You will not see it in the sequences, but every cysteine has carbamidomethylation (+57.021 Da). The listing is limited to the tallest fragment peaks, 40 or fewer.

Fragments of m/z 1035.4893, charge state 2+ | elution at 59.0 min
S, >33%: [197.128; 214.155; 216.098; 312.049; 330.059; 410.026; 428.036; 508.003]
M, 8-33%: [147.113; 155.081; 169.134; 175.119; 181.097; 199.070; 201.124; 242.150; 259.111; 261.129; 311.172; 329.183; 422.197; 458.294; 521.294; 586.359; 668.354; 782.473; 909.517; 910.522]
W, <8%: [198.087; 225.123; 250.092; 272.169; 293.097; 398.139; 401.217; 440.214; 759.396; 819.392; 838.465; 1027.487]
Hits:
* QISQMEDEAEAAVFSSTVK 90%
Chemical formula: C87H140N22O34S; Intensity explained: 21%; Backbone bonds with an ion: 7 of 18; Observed mass: 2068.964 Da
Fragment annotation: y1 147.113 | a2 214.155 | b2-NH3 225.123 | b2 242.150 | b3-H2O 311.172 | b3 329.183 | b4-NH3 440.214 | y5 521.294 | y6 668.354 | y8 838.465 | y9 909.517

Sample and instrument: The digesting enzyme was trypsin.